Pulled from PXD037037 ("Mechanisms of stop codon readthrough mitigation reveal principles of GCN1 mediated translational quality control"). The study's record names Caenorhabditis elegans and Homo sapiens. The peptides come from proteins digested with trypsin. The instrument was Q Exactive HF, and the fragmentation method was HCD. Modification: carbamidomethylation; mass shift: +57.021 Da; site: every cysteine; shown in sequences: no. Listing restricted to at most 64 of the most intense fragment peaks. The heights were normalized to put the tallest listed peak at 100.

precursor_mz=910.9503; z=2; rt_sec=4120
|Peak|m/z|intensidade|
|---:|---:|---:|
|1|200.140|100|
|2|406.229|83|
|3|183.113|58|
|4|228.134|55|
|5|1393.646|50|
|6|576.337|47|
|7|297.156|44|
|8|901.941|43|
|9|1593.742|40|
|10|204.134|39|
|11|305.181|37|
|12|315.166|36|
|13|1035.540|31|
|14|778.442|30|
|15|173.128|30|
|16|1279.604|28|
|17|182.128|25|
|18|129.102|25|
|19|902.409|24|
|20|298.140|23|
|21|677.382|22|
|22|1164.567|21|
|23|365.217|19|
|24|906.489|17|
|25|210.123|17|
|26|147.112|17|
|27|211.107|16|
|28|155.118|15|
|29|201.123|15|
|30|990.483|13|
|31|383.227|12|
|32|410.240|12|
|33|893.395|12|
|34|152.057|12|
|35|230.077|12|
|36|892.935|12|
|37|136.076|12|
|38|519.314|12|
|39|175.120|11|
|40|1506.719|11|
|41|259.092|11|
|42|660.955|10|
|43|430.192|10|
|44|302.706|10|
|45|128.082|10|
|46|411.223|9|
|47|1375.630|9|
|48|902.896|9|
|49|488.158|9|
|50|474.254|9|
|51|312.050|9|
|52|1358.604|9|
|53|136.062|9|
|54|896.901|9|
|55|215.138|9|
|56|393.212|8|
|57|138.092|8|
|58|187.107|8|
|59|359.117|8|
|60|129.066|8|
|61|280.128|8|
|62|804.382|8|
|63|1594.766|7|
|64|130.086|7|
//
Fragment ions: a_2+ = 200.140 | y_4+ = 406.229 | SI-H2O internal = 183.113 | b_2+ = 228.134 | y_13+ = 1393.646 | y_6+ = 576.337 | b_3-H2O+ = 297.156 | prec-H2O++ = 901.941 | y_15+ = 1593.742 | y_2+ = 204.134 | y_3+ = 305.181 | b_3+ = 315.166 | y_10+ = 1035.540 | y_8+ = 778.442 | SI-CO internal = 173.128 | y_12+ = 1279.604 | y_1-H2O+ = 129.102 | b_3-NH3+ = 298.140 | y_7+ = 677.382 | y_11+ = 1164.567 | y_9+ = 906.489 | b_2-H2O+ = 210.123 | y_1+ = 147.112 | b_2-NH3+ = 211.107 | SI internal = 201.123 | b_4-H2O+ = 410.240 | ND internal = 230.077 | y_5+ = 519.314 | y_14+ = 1506.719 | EE internal = 259.092 | SIND internal = 430.192 | b_4-NH3+ = 411.223 | y_13-H2O+ = 1375.630 | NDEE internal = 488.158 | IT internal = 215.138 | y_2-NH3+ = 187.107 | NDE internal = 359.117 | y_1-NH3+ = 130.086
Ranking:
#1 QVSINDEEQTTGITTGK (0.99)
Elemental formula: C74H125N21O32; Calculated monoisotopic mass: 1819.8800 Da; Precursor mass error: +3.3 ppm; Share of listed intensity explained: 78%; Cleavages seen: 15 of 16; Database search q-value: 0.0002; Taxon: Caenorhabditis elegans; Neutral mass: 1819.886 Da